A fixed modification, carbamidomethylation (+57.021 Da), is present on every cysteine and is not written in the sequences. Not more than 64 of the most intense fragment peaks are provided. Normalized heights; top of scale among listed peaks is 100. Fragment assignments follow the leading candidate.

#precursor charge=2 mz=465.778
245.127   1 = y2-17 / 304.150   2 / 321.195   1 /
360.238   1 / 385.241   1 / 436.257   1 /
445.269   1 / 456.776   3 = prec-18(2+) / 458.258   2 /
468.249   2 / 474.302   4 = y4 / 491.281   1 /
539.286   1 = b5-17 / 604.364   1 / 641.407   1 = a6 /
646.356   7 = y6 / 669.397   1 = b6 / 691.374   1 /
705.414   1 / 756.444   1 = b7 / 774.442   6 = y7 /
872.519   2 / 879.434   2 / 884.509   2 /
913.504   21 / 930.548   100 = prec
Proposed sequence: RKGDVISR
Assignment confidence: highly likely
Close rivals: none
Bond coverage: 5 of 7 | Order taken from the database: G3-D4, V5-I6

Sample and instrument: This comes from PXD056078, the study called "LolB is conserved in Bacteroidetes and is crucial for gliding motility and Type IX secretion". The analysed material came from Flavobacterium johnsoniae. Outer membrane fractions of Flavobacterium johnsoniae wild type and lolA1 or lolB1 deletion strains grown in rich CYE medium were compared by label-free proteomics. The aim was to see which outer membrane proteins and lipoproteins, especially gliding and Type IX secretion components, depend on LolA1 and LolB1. Peptides were generated by digestion with trypsin. Instrument used: timsTOF Pro.